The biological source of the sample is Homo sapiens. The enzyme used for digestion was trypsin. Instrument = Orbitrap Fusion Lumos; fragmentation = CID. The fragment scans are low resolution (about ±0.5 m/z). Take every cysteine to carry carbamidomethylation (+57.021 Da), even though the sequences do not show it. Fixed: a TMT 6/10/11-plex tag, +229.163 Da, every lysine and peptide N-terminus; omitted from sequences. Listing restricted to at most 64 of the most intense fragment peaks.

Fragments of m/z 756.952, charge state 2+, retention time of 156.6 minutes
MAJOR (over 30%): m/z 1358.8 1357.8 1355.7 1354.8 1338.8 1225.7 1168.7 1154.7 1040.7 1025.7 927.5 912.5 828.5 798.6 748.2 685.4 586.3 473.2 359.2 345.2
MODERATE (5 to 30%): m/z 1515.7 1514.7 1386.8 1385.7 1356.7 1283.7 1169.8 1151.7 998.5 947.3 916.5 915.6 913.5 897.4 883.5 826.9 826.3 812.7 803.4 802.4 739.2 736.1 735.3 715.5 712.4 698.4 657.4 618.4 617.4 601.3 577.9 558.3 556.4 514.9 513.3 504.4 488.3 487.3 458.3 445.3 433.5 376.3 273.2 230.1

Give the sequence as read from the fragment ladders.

The precursor at m/z 756.952, charge 2+, has a neutral mass of 1511.889 Da.

The y ions, taken from the C-terminus, build up from water plus a proton (19.018):
y(n) 359.2: +340.2 = residues left unassigned
y(n) 488.3: +129.1 = E
y(n) 601.3: +113.0 = L/I
y(n) 715.5: +114.2 = N
y(n) 828.5: +113.0 = L/I
y(n) 927.5: +99.0 = V
y(n) 1040.7: +113.2 = L/I
y(n) 1168.7: +128.0 = Q
How far from the last y ion to MH+? 344.2 = D with the terminal +229.16

b series, reading in from the N-terminus, initial value a proton (1.007):
b1 345.2: +344.2 = D with the terminal +229.16
b2 473.2: +128.0 = Q
b3 586.3: +113.1 = L/I
b4 685.4: +99.1 = V
b5 798.6: +113.2 = L/I
b6 912.5: +113.9 = N
b7 1025.7: +113.2 = L/I
b8 1154.7: +129.0 = E
b9 1225.7: +71.0 = A
b10 1338.8: +113.1 = L/I
MH+ minus water minus the last b ion: 156.1 = R

matched_peptide = DQLVLNIEALR; calculated_mass = 1511.887 Da. Note that the steps do not separate L from I.

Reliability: confident, 99%
Labelled peaks:
m/z 685.4: b(4)
m/z 1168.7: y(10)
m/z 828.5: y(7)
m/z 1154.7: b(8)
m/z 927.5: y(8)
m/z 586.3: b(3)
m/z 912.5: b(6)
m/z 748.2: prec-H2O^2
m/z 345.2: b(1)
m/z 798.6: b(5)
m/z 1040.7: y(9)
m/z 1225.7: b(9)
m/z 359.2: y(3)
m/z 473.2: b(2)
m/z 1025.7: b(7)
m/z 1338.8: b(10)
m/z 715.5: y(6)
m/z 558.3: a(3)
m/z 1151.7: y(10)-NH3
m/z 601.3: y(5)
m/z 657.4: a(4)
m/z 445.3: a(2)
m/z 488.3: y(4)
m/z 698.4: y(6)-NH3
m/z 913.5: b(6) M+1
m/z 1169.8: y(10) M+1